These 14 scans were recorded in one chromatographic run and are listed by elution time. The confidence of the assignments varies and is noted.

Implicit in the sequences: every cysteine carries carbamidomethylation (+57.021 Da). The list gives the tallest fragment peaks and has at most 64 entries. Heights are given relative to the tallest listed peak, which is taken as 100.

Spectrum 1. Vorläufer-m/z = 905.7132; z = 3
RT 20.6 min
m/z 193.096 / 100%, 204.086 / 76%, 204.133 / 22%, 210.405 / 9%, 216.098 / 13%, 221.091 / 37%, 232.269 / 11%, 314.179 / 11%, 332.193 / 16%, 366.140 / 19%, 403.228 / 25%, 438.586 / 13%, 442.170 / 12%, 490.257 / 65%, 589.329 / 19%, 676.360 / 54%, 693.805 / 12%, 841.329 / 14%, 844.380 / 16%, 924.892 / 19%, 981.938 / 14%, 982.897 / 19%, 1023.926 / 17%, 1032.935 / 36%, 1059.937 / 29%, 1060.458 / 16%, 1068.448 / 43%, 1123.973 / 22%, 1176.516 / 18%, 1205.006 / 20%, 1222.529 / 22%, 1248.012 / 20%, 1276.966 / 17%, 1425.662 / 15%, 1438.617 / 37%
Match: unidentified

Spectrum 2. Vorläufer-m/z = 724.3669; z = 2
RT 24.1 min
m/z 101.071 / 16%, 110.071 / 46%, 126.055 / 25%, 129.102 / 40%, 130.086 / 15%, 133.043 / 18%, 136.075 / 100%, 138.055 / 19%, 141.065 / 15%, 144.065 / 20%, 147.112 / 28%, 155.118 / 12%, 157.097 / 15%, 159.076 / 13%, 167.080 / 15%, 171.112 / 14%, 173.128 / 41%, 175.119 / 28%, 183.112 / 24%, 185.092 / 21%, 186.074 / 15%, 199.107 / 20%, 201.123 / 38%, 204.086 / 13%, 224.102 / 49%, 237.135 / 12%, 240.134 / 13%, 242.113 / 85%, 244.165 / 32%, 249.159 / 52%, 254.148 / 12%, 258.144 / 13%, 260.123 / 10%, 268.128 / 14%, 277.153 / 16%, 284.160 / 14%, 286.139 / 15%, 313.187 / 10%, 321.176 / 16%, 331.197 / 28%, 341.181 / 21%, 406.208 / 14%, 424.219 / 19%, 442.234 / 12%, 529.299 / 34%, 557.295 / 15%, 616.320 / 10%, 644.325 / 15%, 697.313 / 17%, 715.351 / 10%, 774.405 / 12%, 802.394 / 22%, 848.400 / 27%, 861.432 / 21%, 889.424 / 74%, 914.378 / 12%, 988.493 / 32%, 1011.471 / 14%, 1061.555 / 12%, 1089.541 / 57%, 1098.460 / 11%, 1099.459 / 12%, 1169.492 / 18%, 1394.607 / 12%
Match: GTTVTVSSAS[Formyl]PTSPK
Reliability: more likely than not
Other candidates: GTTVTVSSASPT[Formyl]SPK - less likely
Localization is not certain.
Peak identities under the best match: [(242.113, "b(3)-H2O"), (889.424, "y(9)"), (1089.541, "y(11)"), (129.102, "y(1)-H2O"), (529.299, "y(5)"), (244.165, "y(2)"), (988.493, "y(10)"), (147.112, "y(1)"), (331.197, "y(3)"), (802.394, "y(8)"), (341.181, "b(4)-H2O"), (141.065, "b(2)-H2O"), (130.086, "y(1)-NH3"), (644.325, "y(6)"), (286.139, "int. PTS"), (268.128, "int. PTS-H2O"), (159.076, "b(2)"), (442.234, "b(5)-H2O"), (260.123, "b(3)"), (313.187, "y(3)-H2O")]

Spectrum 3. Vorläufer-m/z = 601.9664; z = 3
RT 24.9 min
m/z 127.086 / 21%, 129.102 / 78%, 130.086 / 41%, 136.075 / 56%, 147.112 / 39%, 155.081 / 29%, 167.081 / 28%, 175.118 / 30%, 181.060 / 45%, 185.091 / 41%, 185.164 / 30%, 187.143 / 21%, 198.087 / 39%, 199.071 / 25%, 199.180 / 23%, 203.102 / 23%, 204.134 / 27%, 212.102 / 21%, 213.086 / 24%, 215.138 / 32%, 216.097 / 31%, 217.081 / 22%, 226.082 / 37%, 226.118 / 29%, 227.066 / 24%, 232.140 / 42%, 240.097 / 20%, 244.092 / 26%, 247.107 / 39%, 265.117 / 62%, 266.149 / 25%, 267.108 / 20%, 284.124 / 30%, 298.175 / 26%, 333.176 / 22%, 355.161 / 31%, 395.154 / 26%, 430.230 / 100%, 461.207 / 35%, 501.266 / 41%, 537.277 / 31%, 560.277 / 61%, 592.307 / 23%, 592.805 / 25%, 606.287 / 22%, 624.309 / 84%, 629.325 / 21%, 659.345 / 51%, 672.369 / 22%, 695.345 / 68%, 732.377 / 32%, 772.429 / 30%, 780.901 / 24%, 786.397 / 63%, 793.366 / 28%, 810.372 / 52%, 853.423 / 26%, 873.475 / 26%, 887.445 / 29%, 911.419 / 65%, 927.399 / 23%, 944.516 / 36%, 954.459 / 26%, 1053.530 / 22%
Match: none found

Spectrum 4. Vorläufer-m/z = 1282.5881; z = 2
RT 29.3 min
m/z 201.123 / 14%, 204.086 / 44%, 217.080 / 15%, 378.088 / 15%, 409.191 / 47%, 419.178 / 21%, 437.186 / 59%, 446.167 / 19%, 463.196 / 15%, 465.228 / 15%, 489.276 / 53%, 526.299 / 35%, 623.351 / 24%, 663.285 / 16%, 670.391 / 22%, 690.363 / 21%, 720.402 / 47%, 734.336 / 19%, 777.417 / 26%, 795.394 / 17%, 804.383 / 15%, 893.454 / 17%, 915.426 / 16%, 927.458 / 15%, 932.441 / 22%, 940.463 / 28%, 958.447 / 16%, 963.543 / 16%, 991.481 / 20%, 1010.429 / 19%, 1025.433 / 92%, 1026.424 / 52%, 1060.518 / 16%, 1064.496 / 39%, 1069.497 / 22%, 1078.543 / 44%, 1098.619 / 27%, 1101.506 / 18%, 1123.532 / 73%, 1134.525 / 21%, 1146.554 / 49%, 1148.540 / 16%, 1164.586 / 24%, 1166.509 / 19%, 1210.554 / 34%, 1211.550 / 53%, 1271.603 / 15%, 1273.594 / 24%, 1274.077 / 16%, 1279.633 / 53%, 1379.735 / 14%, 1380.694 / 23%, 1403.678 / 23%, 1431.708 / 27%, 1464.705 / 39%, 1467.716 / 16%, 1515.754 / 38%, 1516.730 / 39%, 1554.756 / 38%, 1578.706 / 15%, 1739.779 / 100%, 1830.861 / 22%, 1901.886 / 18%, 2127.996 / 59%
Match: GAGGGHPEAFESSTPLHQAEDSQVR
Reliability: highly likely
Precursor error: -2.8 ppm
Cleavages seen: 11 of 24
Cleavage: one end was not made by the enzyme
Stretches of unproven order: G1-H6, P7-E8, F10-E11, P15-L16, A19-D21, S22-R25
Peak identities: [(2127.996, "y(19)"), (437.186, "b(6)"), (1279.633, "y(11)"), (489.276, "y(4)"), (409.191, "a(6)"), (1064.496, "y(19)++"), (1554.756, "y(14)"), (1273.594, "precursor-H2O++"), (1164.586, "y(10)-H2O"), (1380.694, "y(12)"), (1830.861, "y(16)"), (932.441, "y(8)"), (1069.497, "y(9)"), (419.178, "b(6)-H2O"), (1010.429, "b(11)"), (1901.886, "y(17)"), (915.426, "y(8)-NH3"), (1274.077, "precursor-NH3++"), (663.285, "b(8)"), (1467.716, "y(13)"), (804.383, "y(7)")]

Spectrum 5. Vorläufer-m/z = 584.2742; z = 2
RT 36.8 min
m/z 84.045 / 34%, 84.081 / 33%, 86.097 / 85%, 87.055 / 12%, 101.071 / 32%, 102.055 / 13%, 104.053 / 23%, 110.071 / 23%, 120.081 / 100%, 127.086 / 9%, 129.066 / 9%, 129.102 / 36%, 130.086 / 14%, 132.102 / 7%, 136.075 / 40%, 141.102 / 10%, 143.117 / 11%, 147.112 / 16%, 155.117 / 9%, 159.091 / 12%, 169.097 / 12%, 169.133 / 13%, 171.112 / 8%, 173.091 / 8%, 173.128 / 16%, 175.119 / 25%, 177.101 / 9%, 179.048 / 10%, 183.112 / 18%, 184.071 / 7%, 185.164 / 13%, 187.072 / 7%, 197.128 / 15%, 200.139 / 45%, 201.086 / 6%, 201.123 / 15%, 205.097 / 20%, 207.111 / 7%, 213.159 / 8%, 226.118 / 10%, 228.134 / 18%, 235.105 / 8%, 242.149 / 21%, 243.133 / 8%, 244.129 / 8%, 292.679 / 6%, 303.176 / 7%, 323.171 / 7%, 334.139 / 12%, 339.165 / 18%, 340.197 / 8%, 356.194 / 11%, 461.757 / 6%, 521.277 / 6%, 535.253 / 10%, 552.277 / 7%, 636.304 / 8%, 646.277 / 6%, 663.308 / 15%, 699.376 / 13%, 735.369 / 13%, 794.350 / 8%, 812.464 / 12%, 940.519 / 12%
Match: KDSGFQMNQL
Reliability: more likely than not
Peak identities: [(120.081, "immonium F"), (86.097, "immonium L/I"), (84.045, "immonium Q-NH3"), (84.081, "immonium K-NH3"), (101.071, "immonium Q"), (104.053, "immonium M"), (242.149, "y(2)-H2O"), (663.308, "b(6)"), (87.055, "immonium N"), (356.194, "y(3)-H2O"), (226.118, "b(2)-H2O"), (535.253, "b(5)"), (794.350, "b(7)"), (243.133, "y(2)-NH3"), (244.129, "b(2)"), (132.102, "y(1)"), (646.277, "b(6)-NH3")]

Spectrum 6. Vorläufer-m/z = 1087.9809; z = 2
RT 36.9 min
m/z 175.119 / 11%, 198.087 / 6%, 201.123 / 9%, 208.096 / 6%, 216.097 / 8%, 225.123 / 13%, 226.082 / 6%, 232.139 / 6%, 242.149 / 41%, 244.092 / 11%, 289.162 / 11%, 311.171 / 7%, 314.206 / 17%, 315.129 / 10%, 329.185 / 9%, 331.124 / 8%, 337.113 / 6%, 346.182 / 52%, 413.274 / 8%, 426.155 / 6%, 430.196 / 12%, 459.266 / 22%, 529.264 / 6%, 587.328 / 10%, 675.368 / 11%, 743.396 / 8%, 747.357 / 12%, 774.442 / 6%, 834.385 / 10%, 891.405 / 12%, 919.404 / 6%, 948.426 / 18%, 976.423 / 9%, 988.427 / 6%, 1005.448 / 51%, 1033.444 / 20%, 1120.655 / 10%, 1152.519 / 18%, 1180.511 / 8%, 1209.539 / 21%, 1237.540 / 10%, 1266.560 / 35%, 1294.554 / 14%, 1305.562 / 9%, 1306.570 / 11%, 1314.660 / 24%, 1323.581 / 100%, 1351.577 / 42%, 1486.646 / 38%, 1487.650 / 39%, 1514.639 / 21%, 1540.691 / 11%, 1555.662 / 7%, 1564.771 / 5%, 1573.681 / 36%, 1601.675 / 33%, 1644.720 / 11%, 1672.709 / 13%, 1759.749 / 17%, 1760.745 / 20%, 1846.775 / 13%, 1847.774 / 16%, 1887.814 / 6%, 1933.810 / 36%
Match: not identified

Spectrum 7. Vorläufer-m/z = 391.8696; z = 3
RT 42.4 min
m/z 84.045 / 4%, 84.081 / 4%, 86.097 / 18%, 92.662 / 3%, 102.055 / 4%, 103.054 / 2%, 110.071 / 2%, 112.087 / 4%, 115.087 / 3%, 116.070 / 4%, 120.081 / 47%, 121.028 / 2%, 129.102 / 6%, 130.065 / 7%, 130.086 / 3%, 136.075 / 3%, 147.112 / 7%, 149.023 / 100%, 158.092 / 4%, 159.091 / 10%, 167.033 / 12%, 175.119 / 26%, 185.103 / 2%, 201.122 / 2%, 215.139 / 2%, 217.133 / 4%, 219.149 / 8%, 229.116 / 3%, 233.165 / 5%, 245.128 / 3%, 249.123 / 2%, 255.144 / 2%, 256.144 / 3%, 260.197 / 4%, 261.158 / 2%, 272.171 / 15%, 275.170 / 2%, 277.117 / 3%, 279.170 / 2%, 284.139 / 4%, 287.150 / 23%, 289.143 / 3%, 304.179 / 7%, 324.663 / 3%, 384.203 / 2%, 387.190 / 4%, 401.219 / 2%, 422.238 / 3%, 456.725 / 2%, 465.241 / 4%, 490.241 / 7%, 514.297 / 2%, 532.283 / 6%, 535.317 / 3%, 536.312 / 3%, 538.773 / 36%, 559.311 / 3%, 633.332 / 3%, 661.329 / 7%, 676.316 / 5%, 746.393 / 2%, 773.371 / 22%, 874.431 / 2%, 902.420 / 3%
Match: PFRPWWER
Reliability: almost certain
Precursor error: -0.8 ppm
Cleavages seen: 6 of 7
Cleavage: one end was not made by the enzyme
Stretches of unproven order: W6-E7
Peak identities: [(120.081, "immonium F"), (538.773, "y(7)++"), (175.119, "y(1)"), (773.371, "y(5)"), (159.091, "immonium W"), (490.241, "y(3)"), (676.316, "y(4)"), (387.190, "y(5)++"), (158.092, "y(1)-NH3"), (102.055, "immonium E"), (465.241, "y(6)++"), (112.087, "immonium R-NH3"), (217.133, "a(2)"), (84.045, "immonium E-H2O"), (245.128, "b(2)"), (456.725, "y(6)-NH3++"), (384.203, "b(3)-NH3")]

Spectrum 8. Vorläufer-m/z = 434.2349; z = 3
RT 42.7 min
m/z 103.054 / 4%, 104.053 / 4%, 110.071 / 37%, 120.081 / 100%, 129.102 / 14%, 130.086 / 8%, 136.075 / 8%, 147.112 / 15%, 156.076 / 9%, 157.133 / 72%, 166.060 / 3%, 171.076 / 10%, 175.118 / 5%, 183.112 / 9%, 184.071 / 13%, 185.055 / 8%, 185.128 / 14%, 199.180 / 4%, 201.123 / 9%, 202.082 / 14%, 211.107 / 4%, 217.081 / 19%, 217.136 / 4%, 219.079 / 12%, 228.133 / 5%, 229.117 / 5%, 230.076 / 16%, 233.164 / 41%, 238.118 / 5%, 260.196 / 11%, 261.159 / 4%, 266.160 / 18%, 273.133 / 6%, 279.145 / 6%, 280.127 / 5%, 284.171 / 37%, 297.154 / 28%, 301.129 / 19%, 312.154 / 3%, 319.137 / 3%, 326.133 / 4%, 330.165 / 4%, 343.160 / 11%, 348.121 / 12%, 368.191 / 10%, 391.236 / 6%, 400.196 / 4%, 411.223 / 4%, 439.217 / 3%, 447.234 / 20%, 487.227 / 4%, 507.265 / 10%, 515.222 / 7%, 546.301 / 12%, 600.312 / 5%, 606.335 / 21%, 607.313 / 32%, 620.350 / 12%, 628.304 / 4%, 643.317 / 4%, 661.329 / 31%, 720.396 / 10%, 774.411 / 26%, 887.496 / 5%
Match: ALNS[Formyl]IIDVYHK
Reliability: highly likely
Precursor error: +0.4 ppm
Cleavages seen: 8 of 10
Stretches of unproven order: A1-L2, N3-S4
Peak identities: [(157.133, "a(2)"), (284.171, "y(2)"), (110.071, "immonium H"), (661.329, "y(5)"), (774.411, "y(6)"), (447.234, "y(3)"), (266.160, "y(2)-H2O"), (147.112, "y(1)"), (185.128, "b(2)"), (129.102, "y(1)-H2O"), (546.301, "y(4)"), (343.160, "int. LNS[Formyl]"), (130.086, "y(1)-NH3"), (136.075, "immonium Y"), (515.222, "int. DVYH"), (887.496, "y(7)"), (400.196, "int. VYH"), (643.317, "y(5)-H2O")]

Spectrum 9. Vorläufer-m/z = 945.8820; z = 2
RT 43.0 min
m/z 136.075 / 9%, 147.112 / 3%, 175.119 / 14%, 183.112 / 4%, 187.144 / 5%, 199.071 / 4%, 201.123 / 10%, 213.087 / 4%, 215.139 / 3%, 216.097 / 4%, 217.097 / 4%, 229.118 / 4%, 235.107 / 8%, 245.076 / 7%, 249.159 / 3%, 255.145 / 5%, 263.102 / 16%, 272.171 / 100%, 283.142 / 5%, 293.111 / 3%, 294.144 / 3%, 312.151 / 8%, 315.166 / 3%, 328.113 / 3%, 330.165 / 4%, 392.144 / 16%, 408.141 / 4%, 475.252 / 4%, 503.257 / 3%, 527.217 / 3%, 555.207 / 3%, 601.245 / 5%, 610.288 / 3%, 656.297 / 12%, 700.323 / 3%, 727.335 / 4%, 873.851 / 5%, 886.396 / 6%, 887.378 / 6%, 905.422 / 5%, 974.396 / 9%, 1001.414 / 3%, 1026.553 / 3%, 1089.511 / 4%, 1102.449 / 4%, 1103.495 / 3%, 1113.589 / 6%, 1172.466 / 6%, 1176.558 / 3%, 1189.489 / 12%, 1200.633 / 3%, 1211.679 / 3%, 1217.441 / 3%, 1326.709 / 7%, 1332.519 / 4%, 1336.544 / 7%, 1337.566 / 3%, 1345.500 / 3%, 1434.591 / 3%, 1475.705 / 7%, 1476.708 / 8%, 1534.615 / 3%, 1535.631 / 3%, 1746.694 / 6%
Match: FDEYFSQSCAPGS[Formyl]DPR
Reliability: highly likely
Precursor error: -1.7 ppm
Cleavages seen: 11 of 15
Stretches of unproven order: F1-D2, S8-C9, G12-D14
Peak identities: [(272.171, "y(2)"), (263.102, "b(2)"), (392.144, "b(3)"), (175.119, "y(1)"), (1189.489, "y(11)"), (656.297, "y(6)"), (974.396, "y(9)"), (136.075, "immonium Y"), (235.107, "a(2)"), (1336.544, "y(12)"), (245.076, "int. DE"), (1172.466, "y(11)-NH3"), (255.145, "y(2)-NH3"), (213.087, "int. DP"), (727.335, "y(7)"), (1102.449, "y(10)"), (1332.519, "b(11)"), (216.097, "int. SQ"), (408.141, "int. DEY"), (555.207, "b(4)"), (328.113, "int. S[Formyl]DP"), (293.111, "int. EY")]

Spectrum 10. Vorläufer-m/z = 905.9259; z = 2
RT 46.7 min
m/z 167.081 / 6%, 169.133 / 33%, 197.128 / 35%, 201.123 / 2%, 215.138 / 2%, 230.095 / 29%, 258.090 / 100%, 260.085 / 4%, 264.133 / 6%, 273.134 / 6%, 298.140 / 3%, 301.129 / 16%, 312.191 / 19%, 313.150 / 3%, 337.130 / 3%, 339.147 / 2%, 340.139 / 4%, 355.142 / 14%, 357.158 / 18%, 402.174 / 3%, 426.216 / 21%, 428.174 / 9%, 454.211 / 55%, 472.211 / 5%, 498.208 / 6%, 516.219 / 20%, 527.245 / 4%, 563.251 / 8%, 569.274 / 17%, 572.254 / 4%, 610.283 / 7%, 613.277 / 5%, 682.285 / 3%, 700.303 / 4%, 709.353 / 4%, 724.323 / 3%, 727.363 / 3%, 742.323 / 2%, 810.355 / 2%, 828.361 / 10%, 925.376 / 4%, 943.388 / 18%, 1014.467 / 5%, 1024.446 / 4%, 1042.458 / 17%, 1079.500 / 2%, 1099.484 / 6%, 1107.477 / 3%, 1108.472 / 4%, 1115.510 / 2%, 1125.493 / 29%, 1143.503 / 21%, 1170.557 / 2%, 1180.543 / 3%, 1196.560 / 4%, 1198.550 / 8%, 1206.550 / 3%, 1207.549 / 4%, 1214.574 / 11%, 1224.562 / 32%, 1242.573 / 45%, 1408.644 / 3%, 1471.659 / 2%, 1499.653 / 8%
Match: HYTNPSQDVTVPCPVP
Reliability: almost certain
Precursor error: +0.9 ppm
Cleavages seen: 12 of 15
Cleavage: one end was not made by the enzyme
Stretches of unproven order: H1-Y2, P12-C13, V15-P16
Peak identities: [(258.090, "int. PC"), (454.211, "y(4)-H2O"), (1242.573, "b(11)"), (197.128, "y(2)-H2O"), (1224.562, "b(11)-H2O"), (230.095, "int. PC-CO"), (1125.493, "b(10)-H2O"), (1143.503, "b(10)"), (516.219, "b(4)"), (312.191, "y(3)"), (943.388, "b(8)"), (357.158, "int. VPC"), (569.274, "y(5)"), (1042.458, "b(9)"), (301.129, "b(2)"), (355.142, "int. PCP"), (1214.574, "a(11)"), (828.361, "b(7)"), (428.174, "int. PSQD"), (563.251, "b(10)-H2O++"), (1499.653, "b(13)"), (273.134, "a(2)"), (498.208, "b(4)-H2O"), (613.277, "b(5)"), (1014.467, "a(9)"), (1024.446, "b(9)-H2O"), (572.254, "b(10)++"), (925.376, "b(8)-H2O"), (527.245, "int. PSQDV"), (700.303, "b(6)"), (402.174, "b(3)"), (313.150, "int. TNP"), (810.355, "b(7)-H2O"), (1115.510, "a(10)"), (201.123, "int. VT"), (215.138, "y(2)"), (1471.659, "a(13)")]

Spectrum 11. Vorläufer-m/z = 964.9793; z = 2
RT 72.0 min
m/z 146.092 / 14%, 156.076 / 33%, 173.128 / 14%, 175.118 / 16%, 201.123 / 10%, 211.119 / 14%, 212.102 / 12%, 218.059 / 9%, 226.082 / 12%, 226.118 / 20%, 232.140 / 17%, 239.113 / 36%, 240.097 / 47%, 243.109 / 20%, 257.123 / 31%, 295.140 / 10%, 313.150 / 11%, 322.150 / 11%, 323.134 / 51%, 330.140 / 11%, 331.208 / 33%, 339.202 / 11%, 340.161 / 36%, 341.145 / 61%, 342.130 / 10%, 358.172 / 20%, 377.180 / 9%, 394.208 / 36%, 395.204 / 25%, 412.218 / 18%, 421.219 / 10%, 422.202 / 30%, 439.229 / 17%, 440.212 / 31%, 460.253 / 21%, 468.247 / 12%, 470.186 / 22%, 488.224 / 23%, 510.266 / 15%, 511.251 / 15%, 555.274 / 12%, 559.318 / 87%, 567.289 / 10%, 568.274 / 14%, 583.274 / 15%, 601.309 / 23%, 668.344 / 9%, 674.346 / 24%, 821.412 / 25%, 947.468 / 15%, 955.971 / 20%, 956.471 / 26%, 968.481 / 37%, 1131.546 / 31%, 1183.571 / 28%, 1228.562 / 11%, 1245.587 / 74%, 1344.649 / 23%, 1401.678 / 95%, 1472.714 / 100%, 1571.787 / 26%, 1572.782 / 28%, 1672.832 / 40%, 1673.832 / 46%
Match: unidentified

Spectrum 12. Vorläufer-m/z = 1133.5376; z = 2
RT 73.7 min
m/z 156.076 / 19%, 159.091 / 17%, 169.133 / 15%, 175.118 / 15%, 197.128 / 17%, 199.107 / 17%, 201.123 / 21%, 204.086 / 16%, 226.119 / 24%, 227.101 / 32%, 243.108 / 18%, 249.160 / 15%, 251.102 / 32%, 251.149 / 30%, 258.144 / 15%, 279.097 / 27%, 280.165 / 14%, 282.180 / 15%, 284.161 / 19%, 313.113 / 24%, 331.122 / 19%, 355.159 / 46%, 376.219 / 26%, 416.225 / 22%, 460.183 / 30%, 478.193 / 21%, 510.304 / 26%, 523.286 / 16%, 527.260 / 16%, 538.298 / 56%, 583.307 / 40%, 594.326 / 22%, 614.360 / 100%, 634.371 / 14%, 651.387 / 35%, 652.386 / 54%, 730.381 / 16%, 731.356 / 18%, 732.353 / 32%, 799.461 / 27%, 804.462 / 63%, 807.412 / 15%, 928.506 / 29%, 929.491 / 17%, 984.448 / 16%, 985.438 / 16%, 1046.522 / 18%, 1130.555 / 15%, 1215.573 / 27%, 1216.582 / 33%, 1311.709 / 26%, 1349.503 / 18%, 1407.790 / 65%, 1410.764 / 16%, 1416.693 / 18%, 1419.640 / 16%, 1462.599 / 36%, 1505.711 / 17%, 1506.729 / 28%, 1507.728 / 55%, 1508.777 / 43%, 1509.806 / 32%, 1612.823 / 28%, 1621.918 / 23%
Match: [Carbamyl]-GETFSCMVGHEALPLAFTQK
Reliability: less likely
Peak identities: [(804.462, "y(7)"), (1462.599, "b(13)"), (460.183, "b(4)-H2O"), (376.219, "y(3)"), (1311.709, "y(12)"), (313.113, "b(3)-H2O"), (594.326, "y(5)"), (478.193, "b(4)"), (331.122, "b(3)"), (1349.503, "b(12)"), (1410.764, "y(13)"), (523.286, "y(4)"), (258.144, "y(2)-NH3")]

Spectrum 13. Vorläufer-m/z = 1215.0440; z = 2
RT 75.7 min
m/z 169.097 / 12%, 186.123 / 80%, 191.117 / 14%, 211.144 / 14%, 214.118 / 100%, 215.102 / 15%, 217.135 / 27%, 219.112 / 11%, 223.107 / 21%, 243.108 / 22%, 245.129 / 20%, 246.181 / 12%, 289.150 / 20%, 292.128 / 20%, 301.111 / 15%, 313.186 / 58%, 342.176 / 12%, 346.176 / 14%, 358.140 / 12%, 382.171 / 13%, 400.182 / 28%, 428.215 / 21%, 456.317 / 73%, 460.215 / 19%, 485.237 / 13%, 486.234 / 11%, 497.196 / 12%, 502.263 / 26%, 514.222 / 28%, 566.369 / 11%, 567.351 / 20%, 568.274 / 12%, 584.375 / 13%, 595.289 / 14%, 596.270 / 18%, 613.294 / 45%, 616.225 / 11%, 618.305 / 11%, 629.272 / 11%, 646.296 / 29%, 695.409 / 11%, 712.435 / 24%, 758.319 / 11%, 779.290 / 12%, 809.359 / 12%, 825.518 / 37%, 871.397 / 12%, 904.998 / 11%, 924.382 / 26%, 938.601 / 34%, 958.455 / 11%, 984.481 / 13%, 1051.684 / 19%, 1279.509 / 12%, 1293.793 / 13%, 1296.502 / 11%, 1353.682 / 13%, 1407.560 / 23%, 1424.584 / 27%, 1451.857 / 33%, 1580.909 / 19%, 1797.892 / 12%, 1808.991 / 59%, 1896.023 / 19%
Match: NVVDGQPFTNWYDNGSNQVAFG
Reliability: highly likely
Precursor error: +0.6 ppm
Cleavages seen: 7 of 21
Cleavage: one end was not made by the enzyme
Stretches of unproven order: N1-V2, P7-T9, N10-A20, F21-G22
Peak identities: [(214.118, "b(2)"), (186.123, "a(2)"), (313.186, "b(3)"), (613.294, "b(6)"), (646.296, "int. PFTNW"), (400.182, "int. VDGQ"), (223.107, "y(2)"), (428.215, "b(4)"), (460.215, "int. PFTN"), (596.270, "b(6)-NH3"), (301.111, "int. DGQ"), (346.176, "int. PFT"), (595.289, "b(6)-H2O"), (485.237, "b(5)"), (342.176, "int. NQV"), (809.359, "int. PFTNWY"), (958.455, "b(9)")]

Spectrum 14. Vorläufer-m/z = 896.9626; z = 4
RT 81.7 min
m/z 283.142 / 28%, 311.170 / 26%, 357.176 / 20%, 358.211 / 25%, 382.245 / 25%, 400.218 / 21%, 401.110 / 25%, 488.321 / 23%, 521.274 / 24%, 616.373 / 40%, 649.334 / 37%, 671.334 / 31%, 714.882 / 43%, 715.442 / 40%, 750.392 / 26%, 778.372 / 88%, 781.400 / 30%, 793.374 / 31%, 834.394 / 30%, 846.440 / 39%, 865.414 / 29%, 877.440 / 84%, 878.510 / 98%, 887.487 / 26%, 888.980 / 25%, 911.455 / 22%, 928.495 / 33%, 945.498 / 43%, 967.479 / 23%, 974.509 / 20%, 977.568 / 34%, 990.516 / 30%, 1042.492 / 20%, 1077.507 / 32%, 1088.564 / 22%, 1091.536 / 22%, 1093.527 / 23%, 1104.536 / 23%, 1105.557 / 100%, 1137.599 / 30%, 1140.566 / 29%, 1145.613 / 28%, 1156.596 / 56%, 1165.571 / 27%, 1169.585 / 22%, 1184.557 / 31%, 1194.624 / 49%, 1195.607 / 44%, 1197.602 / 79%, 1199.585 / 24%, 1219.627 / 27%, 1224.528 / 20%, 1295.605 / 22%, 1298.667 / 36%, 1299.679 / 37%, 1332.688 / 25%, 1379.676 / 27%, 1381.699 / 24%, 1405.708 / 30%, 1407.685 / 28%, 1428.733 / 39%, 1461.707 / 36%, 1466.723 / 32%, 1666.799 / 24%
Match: LVFQQDTLPNVPGMYTLEASGQGCVYVQTVLR via the M+1 peak
Reliability: highly likely
Cleavages seen: 12 of 31
Stretches of unproven order: L1-L8, P9-N10, V11-L17, E18-A19, G21-Q22, T29-R32
Peak identities: [(878.510, "y(7)"), (1156.596, "b(10)"), (1194.624, "y(10)"), (945.498, "b(8)"), (616.373, "y(5)"), (715.442, "y(6)"), (977.568, "y(8)"), (1466.723, "y(13)"), (1137.599, "y(9)"), (1379.676, "y(12)"), (311.170, "int. PNV"), (1666.799, "y(15)"), (488.321, "y(4)")]

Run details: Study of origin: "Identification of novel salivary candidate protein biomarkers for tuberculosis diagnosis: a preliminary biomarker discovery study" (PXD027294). Taxon: Homo sapiens. Sample conditions: material: saliva. Proteins were proteolysed with trypsin. For these measurements the instrument was Q Exactive and fragmentation was done by HCD.